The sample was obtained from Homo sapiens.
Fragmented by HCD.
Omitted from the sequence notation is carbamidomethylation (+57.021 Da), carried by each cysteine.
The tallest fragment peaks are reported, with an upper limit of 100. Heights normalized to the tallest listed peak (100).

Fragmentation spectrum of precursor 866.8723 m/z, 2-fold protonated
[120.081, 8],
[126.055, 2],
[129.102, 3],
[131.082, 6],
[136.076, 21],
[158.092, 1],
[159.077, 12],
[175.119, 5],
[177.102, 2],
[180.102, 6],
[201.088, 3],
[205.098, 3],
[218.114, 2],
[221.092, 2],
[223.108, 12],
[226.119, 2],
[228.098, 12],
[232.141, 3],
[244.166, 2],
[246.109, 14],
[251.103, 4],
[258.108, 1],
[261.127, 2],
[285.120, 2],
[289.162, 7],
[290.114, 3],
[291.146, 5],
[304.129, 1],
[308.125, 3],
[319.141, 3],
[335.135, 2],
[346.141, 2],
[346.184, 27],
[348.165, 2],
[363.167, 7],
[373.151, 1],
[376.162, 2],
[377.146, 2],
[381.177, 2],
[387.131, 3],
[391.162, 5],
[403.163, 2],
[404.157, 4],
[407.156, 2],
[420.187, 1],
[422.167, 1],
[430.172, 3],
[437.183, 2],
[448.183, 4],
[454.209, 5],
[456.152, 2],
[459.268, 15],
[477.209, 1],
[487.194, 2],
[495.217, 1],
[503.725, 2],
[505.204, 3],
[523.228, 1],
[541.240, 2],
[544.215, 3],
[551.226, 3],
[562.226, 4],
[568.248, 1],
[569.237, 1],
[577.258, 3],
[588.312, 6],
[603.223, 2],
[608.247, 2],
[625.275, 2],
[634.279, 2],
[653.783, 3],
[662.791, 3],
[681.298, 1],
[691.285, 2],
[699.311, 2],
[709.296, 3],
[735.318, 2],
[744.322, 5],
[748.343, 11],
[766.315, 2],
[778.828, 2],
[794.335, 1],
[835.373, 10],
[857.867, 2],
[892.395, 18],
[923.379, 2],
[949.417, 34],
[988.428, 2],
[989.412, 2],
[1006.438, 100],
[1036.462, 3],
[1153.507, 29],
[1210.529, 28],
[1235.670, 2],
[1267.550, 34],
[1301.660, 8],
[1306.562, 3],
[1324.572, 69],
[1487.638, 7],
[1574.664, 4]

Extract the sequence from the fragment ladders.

Precursor m/z 866.8723, charge 2+, neutral mass 1731.730 Da.

y ions: C-terminus first, starting mass water plus a proton (19.018):
y1 175.119: +156.101 = R
y2 232.141: +57.022 = G
y3 289.162: +57.021 = G
y4 346.184: +57.022 = G
y5 459.268: +113.084 = L/I
y6 588.312: +129.044 = possibly E
y7 748.343: +160.031 = C(+57.02)
y8 835.373: +87.030 = S
y9 892.395: +57.022 = G
y10 949.417: +57.022 = G
y11 1006.438: +57.021 = G
y12 1153.507: +147.069 = F
y13 1210.529: +57.022 = G
y14 1267.550: +57.021 = G
y15 1324.572: +57.022 = G
y16 1487.638: +163.066 = Y
y17 1574.664: +87.026 = S
Last y ion to whole peptide (MH+): 158.07 = a gap that may be A + S, or G + T (this step gives no order)

b series from the N-terminal end, starting value H+ (1.007):
b2 159.077: +158.070 = a gap that may be A + S, or G + T (this step gives no order)
b3 246.109: +87.032 = S

Together the steps give (158.070 Da)SYGGGFGGGSC(129.044 Da)LGGGR, with each open stretch written as its mass. I and L are not distinguished.

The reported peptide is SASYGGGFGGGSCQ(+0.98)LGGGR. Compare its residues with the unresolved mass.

SA weighs 158.069, for the gap of 158.070.
Q(+0.98) weighs 129.043, for the gap of 129.044.
Calculated mass 1731.727 Da; observed 1731.730 Da.

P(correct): 99%
Fragment matches:
120.08: F immonium
131.08: a2
136.08: Y immonium
158.09: y1-NH3
159.08: b2
175.12: y1
177.10: int(GF-CO)
205.10: int(GF)
218.11: a3
221.09: int(YG)
223.11: int(SY-CO)
228.10: b3-H2O
232.14: y2
246.11: b3
251.10: int(SY)
289.16: y3
290.11: int(SYG-H2O)
308.13: int(SYG)
319.14: int(GGGF)
335.14: int(YGGG)
346.18: y4
391.16: b4-H2O
403.16: int(CQ(+0.98)L)
448.18: b5-H2O
459.27: y5
503.73: y11²⁺
505.20: b6-H2O
562.23: b7-H2O
568.25: y12-H2O²⁺
577.26: y12²⁺
588.31: y6
625.28: y14-H2O²⁺
634.28: y14²⁺
653.78: y15-H2O²⁺
662.79: y15²⁺
709.30: b8-H2O
735.32: y16-H2O²⁺
744.32: y16²⁺
748.34: y7
766.32: b9-H2O
778.83: y17-H2O²⁺
835.37: y8
857.87: parent-H2O²⁺
892.40: y9
949.42: y10
988.43: y11-H2O
989.41: y11-NH3
1006.44: y11
1153.51: y12
1210.53: y13
1267.55: y14
1306.56: y15-H2O
1324.57: y15
1487.64: y16
1574.66: y17